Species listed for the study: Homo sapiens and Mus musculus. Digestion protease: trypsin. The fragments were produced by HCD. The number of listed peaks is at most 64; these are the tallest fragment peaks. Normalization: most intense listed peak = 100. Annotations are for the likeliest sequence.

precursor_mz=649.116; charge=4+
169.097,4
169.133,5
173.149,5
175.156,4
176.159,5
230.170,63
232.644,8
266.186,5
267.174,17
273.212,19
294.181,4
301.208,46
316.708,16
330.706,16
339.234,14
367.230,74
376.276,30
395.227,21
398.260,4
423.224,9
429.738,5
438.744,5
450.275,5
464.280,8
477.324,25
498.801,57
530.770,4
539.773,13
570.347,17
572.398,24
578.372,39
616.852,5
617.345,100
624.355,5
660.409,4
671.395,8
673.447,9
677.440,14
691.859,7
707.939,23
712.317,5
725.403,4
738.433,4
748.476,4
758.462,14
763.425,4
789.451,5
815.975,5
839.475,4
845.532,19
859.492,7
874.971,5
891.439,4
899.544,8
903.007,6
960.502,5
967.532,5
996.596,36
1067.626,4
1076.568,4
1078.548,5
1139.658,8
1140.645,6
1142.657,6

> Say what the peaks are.
* 376.276 = y1
* 477.324 = y2
* 578.372 = y3
* 677.440 = y4
* 748.476 = y5
* 845.532 = y6
* 707.939 = y9(2+)
* 758.462 = y10(2+)
* 815.975 = y11(2+)
* 859.492 = y12(2+)
* 903.007 = y13(2+)
* 967.532 = y14(2+)
* 367.230 = b1
* 464.280 = b2
* 232.644 = b2(2+)
* 660.409 = b4
* 330.706 = b4(2+)
* 789.451 = b5
* 395.227 = b5(2+)
* 438.744 = b6(2+)
* 1078.548 = b8
* 539.773 = b8(2+)
* 874.971 = b12(2+)
* 429.738 = b6-H2O(2+)
* 530.770 = b8-H2O(2+)
* 339.234 = a1
* 169.097 = PA internal
* 294.181 = PPV internal
* 423.224 = PPVE internal
* 570.347 = PK[TMT6plex]D internal
* 671.395 = DTPK[TMT6plex] internal
* 738.433 = PK[TMT6plex]DPA internal
* 230.170 = cleaved tag

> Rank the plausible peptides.
[TMT6plex]-HPPVESSDTPK[TMT6plex]DPAVTTK[TMT6plex]
Confidence: 0.99

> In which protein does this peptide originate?
DNA (cytosine-5)-methyltransferase 3A (Dnmt3a, O88508, Mus musculus), residues 54 to 71.

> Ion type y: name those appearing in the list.
y1, y2, y3, y4, y5, y6, y9, y10, y11, y12, y13 and y14.